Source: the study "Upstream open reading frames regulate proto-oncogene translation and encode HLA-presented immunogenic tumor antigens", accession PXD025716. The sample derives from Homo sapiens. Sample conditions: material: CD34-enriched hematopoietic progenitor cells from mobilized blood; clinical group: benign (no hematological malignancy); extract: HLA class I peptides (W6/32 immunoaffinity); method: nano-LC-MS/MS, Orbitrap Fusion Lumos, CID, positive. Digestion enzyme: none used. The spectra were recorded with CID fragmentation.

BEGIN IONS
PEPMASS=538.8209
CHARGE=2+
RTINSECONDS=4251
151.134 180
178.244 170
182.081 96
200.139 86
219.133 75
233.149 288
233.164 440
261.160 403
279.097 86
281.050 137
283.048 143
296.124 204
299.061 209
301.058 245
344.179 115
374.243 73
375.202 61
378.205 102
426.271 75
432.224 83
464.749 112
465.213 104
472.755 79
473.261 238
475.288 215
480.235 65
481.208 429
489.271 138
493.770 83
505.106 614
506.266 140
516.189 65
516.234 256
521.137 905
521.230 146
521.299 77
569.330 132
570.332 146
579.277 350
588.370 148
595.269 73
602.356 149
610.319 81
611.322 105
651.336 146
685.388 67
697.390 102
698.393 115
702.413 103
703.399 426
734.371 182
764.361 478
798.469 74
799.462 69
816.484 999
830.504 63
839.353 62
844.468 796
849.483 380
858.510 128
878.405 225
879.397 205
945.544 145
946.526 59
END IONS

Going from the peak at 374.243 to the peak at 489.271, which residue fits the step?
The distance between the peaks is 115.028, which fits the residue mass of aspartate (D), 115.027.

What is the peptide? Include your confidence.
FLLDLKQSL
Est. probability: 99%

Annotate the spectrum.
219.133 [y2]; 475.288 [y4]; 588.370 [y5]; 703.399 [y6]; 816.484 [y7]; 261.160 [b2]; 374.243 [b3]; 489.271 [b4]; 602.356 [b5]; 858.510 [b7]; 945.544 [b8]; 685.388 [y6-H2O]; 798.469 [y7-H2O]; 799.462 [y7-NH3]; 233.164 [a2]
Probable co-eluting peptide: VLQDIQVM[Oxidation]L, 2+, precursor 537.80. Ions: 378.205 [y3]; 506.266 [y4]; 569.330 [b5]; 697.390 [b6]; 734.371 [y6]